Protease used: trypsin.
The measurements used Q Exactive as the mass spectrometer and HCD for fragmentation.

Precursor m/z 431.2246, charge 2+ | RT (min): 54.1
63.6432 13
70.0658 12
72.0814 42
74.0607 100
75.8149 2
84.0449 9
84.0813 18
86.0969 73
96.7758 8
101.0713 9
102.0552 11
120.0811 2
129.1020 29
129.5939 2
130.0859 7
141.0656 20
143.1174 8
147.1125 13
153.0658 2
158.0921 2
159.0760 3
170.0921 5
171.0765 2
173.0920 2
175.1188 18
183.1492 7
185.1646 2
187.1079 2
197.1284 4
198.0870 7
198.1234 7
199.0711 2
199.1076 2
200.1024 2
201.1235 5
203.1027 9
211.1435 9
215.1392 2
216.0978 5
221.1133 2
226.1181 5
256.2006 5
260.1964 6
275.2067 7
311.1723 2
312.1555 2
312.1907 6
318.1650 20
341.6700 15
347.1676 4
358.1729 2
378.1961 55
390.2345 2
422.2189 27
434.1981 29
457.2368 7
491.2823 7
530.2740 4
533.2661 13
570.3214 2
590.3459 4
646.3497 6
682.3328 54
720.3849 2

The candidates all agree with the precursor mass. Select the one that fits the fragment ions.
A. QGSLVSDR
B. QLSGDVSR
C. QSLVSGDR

(C)
Count the b and y ions that match: 1 for A, 2 for B and 6 for C.

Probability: 0.99
Fragment matches: 72.0814 (imm(V)); 84.0449 (imm(Q-17)); 86.0969 (imm(L/I)); 101.0713 (a1); 158.0921 (y1-17); 175.1188 (y1); 198.0870 (b2-18); 199.0711 (b2-17); 216.0978 (b2); 311.1723 (b3-18); 312.1555 (b3-17); 347.1676 (y3); 422.2189 (parent-18(2+)); 434.1981 (y4); 533.2661 (y5); 646.3497 (y6)